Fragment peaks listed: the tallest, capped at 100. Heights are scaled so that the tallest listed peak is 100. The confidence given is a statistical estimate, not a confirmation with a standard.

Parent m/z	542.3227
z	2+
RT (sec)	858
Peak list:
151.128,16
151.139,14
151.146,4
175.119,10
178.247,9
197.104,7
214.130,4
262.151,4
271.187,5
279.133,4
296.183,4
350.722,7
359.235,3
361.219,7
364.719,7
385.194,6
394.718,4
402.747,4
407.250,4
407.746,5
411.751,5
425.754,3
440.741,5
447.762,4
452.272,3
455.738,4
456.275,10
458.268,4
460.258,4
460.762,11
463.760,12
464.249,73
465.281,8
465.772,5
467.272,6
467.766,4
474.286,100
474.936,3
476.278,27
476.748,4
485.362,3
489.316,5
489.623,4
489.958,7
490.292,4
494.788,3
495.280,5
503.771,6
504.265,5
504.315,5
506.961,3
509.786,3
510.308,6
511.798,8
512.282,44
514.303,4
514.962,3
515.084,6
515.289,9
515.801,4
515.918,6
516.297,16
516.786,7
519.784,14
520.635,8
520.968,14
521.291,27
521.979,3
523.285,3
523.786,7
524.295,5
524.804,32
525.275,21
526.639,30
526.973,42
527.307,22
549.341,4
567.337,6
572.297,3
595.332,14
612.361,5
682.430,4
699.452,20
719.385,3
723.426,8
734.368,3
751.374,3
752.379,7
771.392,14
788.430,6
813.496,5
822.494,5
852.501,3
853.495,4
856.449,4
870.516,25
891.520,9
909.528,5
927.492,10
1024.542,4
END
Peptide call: GRGNPIKVSR [firm, 99%]
Modifications: none | Molecular formula: C45H82N18O13 | Theoretical neutral mass: 1082.6309 Da | Precursor error: -0.0 ppm | Explained intensity: 17% | Organism: Homo sapiens | Neutral mass: 1082.631 Da | Order taken from the database: G1-R2, P5-I6
Peaks accounted for: 175.119 is y(1), 262.151 is y(2), 361.219 is y(3), 489.316 is y(4), 699.452 is y(6), 813.496 is y(7), 407.250 is y(7)^2, 870.516 is y(8), 214.130 is b(2), 385.194 is b(4), 595.332 is b(6), 723.426 is b(7), 822.494 is b(8), 411.751 is b(8)^2, 909.528 is b(9), 682.430 is y(6)-17, 852.501 is y(8)-18, 853.495 is y(8)-17, 197.104 is b(2)-17, 402.747 is b(8)-18^2, 891.520 is b(9)-18, 567.337 is a(6)

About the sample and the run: The sample analysed here came from Homo sapiens. Experimental condition: material: CD34-enriched hematopoietic progenitor cells from mobilized blood; clinical group: benign (no hematological malignancy); extract: HLA class I peptides (W6/32 immunoaffinity); method: nano-LC-MS/MS, Orbitrap Fusion Lumos, CID, positive. A protease was not used on the sample before the peptides were measured. MS2 fragmentation method: CID.